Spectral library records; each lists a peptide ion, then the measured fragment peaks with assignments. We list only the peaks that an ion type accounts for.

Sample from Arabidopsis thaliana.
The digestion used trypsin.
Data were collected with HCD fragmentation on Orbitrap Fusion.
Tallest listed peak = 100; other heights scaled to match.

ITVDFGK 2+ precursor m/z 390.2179
72.081   6 Imm-V; 84.081   6 Imm-K-NH3; 86.096   100 Imm-L/I; 120.081   17 Imm-F; 129.102   14 y1-H2O;
130.086   8 y1-NH3; 147.112   13 y1; 173.128   14 int(TV-CO); 183.112   4 int(TV-H2O); 186.124   5 y2-H2O;
187.144   16 a2; 201.124   4 int(TV); 204.135   27 y2; 215.138   6 b2; 235.109   7 int(DF-CO);
263.104   4 int(DF); 316.151   14 int(TVD); 351.203   38 y3; 466.231   22 y4; 565.299   13 y5;
666.345   18 y6
Conf.: confident, 99%

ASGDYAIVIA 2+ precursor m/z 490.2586
86.096   100 Imm-L/I; 90.055   6 y1; 136.075   8 Imm-Y; 159.076   7 b2; 185.164   13 int(IV-CO);
203.139   25 y2; 213.159   6 int(IV); 331.124   8 b4; 348.191   8 int(YAI); 476.176   7 b5-H2O;
494.187   12 b5; 547.213   6 b6-H2O; 565.225   23 b6; 650.310   7 a7; 660.296   8 b7-H2O;
678.311   22 b7; 777.376   5 b8
Conf.: confident, 99%

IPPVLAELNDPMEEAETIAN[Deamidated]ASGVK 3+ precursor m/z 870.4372
147.112   9 y1; 183.148   11 a2; 201.086   12 int(AE); 201.105   8 int(PM-CO); 211.143   15 b2;
213.086   9 int(DP); 229.099   10 int(PM); 231.096   7 int(ET); 241.080   7 int(EE-H2O); 259.091   16 int(EE);
294.180   12 int(PPV); 303.202   12 y3; 312.118   6 int(EEA-H2O); 330.131   6 int(EEA); 358.142   33 int(PME);
379.270   7 a4; 390.234   25 y4; 407.265   29 b4; 461.271   41 y5; 478.301   12 int(PPVLA);
487.184   23 int(PMEE); 520.348   23 b5; 558.221   6 int(PMEEA); 576.299   62 y6; 591.386   18 b6;
607.344   15 int(PPVLAE); 647.335   100 y7; 720.427   37 b7; 760.419   33 y8; 805.512   7 a8;
833.510   21 b8; 861.466   51 y9; 947.553   11 b9; 972.496   9 y10-H2O; 990.509   34 y10;
1045.562   10 b10-NH3; 1061.548   24 y11; 1062.577   84 b10; 1159.626   6 b11; 1190.591   13 y12;
1290.674   15 b12; 1319.637   8 y13; 1419.719   7 b13
Conf.: probable, 95%